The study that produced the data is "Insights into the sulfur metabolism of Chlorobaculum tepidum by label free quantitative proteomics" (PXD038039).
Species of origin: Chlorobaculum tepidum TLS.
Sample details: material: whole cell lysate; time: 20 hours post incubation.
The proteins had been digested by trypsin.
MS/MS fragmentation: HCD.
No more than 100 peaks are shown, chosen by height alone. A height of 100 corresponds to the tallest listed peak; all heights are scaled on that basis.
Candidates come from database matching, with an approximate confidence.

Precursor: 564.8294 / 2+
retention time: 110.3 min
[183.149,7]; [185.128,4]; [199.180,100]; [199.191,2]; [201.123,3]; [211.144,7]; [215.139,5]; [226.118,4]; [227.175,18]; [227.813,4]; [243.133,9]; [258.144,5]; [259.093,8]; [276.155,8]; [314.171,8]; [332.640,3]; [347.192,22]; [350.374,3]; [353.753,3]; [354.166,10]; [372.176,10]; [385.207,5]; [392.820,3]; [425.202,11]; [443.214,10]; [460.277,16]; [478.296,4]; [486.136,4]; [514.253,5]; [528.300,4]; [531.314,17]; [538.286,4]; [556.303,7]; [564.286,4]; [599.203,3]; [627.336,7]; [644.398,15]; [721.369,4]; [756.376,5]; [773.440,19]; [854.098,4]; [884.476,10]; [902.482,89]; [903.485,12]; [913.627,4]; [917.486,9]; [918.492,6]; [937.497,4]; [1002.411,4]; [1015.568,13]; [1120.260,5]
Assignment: LIEELALAEK (confidence 99%)
Formula: C51H89N11O17
Theoretical neutral mass: 1127.6438 Da
Intensity explained: 75%
Bonds covered: 8 of 9
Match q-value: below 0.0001
Measured neutral mass: 1127.644 Da
Order not shown by the fragments: E9-K10
Identified fragments:
185.128: int. LA
199.180: a2
215.139: int. IE-CO
227.175: b2
243.133: int. IE
258.144: y2-H2O
259.093: int. EE
276.155: y2
314.171: int. ELA
347.192: y3
354.166: int. IEE-H2O
372.176: int. IEE
385.207: int. ALAE
443.214: int. EELA
460.277: y4
531.314: y5
644.398: y6
773.440: y7
884.476: y8-H2O
902.482: y8
903.485: y8 13C
1015.568: y9